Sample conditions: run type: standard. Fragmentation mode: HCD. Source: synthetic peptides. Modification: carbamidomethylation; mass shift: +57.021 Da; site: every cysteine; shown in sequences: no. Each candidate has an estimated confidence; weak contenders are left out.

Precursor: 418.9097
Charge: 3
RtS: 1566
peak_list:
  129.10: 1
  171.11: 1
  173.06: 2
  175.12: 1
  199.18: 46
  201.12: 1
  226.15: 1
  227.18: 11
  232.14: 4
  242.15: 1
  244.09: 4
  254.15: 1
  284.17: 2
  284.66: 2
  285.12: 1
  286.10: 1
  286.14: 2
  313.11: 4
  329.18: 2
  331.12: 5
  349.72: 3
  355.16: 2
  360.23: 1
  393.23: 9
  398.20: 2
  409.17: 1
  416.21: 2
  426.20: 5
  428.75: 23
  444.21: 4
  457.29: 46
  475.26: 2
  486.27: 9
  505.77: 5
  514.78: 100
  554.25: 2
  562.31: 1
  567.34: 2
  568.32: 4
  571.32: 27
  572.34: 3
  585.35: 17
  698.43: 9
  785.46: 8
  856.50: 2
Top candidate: LLGDASLQPKGR
Match probability: 99%
Close rivals: nothing close
Elemental formula: C54H95N17O17; Calculated monoisotopic mass: 1253.7092 Da; Error: -1.5 ppm; Measured neutral mass: 1253.707 Da
Assignments:
175.12: y1
232.14: y2
360.23: y3
457.29: y4
585.35: y5
698.43: y6
349.72: y6++
785.46: y7
393.23: y7++
856.50: y8
428.75: y8++
486.27: y9++
514.78: y10++
571.32: y11++
227.18: b2
568.32: y5-NH3
284.66: y5-NH3++
505.77: y10-H2O++
562.31: y11-H2O++
199.18: a2
171.11: internal LG
173.06: internal GD
201.12: internal SL
226.15: internal PK
242.15: internal LQ
244.09: internal GDA
286.14: internal LGD
329.18: internal SLQ
331.12: internal GDAS